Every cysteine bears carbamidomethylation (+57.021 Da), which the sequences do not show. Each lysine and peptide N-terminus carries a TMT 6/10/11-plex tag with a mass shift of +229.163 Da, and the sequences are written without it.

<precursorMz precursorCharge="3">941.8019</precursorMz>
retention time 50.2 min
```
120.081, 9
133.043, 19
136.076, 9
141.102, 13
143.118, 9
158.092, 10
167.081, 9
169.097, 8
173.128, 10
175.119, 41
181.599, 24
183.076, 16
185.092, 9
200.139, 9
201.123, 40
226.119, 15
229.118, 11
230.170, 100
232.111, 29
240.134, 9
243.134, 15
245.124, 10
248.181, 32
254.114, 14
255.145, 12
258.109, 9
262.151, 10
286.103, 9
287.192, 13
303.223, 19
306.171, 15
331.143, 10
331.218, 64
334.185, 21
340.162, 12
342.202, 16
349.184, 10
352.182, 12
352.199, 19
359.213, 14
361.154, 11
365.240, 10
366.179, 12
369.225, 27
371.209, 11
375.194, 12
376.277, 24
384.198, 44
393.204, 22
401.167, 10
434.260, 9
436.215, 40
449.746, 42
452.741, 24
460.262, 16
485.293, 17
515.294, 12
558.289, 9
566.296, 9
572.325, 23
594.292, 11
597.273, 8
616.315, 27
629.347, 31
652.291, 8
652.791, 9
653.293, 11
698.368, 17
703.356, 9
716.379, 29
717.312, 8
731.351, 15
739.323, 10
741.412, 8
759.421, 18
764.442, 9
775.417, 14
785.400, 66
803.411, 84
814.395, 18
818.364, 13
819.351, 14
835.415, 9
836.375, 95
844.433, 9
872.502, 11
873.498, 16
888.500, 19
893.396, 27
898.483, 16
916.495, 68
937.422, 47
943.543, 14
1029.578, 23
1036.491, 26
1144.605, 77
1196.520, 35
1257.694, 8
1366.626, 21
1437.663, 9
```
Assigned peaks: y1 +R 175.119 | y2 +S 262.151 | y3 +S 349.184 | y4 +S 436.215 | y6 +SE 652.291 | y7 +S 739.323 | y8 +P 836.375 | y9 +T 937.422 | y10 +V 1036.491 | y11 +C 1196.520 | y13 +GL 1366.626 | y14 +A 1437.663 | b1 +T 331.218 | b3 +PG 485.293 | b4 +S 572.325 | b5 +G 629.347 | b6 +S 716.379 | b7 +S 803.411 | b8 +L 916.495 | b9 +L 1029.578 | b10 +D 1144.605 | b11 +L 1257.694 | y1-NH3 158.092 | y2-NH3 245.124 | y8-H2O 818.364 | y8-NH3 819.351 | b6-H2O 698.368 | b7-H2O 785.400 | b8-H2O 898.483 | a1 303.223 | a7 775.417 | a8 888.500 | int(PS-H2O) 167.081 | int(SL-CO) 173.128 | int(PS) 185.092 | int(SL) 201.123 | int(LD) 229.118 | int(LE) 243.134 | int(EAG) 258.109 | int(GLC) 331.143 | int(LLD) 342.202 | int(CVT) 361.154 | int(PSSE) 401.167 | imm C(cam) 133.043 | tag ion 230.170
Interpretation: TPGSGSSLLDLEAGLCVTPSSESSSR (99%)
Mods: only the fixed ones
Mass error: +1.1 ppm
Share of listed intensity explained: 60%
Bonds covered: 22 of 25
Neutral mass: 2822.384 Da

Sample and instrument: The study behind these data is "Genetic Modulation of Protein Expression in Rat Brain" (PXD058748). The biological source of the sample is Rattus norvegicus. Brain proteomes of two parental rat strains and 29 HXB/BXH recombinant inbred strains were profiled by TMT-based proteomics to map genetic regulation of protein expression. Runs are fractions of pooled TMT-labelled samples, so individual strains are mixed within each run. Conditions of this sample: material: whole brain. Proteins were cut into peptides with trypsin. Recorded with HCD fragmentation (instrument: Orbitrap Fusion).